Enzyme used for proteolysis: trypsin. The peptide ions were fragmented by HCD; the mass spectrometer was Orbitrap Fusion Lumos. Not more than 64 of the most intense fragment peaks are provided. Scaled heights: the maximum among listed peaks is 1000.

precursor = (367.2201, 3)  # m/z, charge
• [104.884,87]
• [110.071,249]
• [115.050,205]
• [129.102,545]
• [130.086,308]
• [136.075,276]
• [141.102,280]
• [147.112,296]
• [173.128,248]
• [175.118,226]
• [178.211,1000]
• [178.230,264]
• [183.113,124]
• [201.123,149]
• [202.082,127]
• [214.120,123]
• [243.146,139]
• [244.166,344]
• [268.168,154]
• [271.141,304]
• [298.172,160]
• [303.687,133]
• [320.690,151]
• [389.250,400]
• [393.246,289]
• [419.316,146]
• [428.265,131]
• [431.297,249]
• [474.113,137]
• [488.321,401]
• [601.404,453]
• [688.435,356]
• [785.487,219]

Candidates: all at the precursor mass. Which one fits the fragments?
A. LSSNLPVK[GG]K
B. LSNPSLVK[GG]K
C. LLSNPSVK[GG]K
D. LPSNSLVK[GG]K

Option: B; peptide: LSNPSLVK[GG]K. Looking at matched b and y ions, we get 4 for A, 8 for B, 3 for C and 6 for D.

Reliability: 0.99
Annotated peaks: 129.102 is y1-H2O, 130.086 is y1-NH3, 147.112 is y1, 173.128 is a2, 183.113 is b2-H2O, 201.123 is b2, 389.250 is y2, 393.246 is y6^2, 488.321 is y3, 601.404 is y4, 688.435 is y5, 785.487 is y6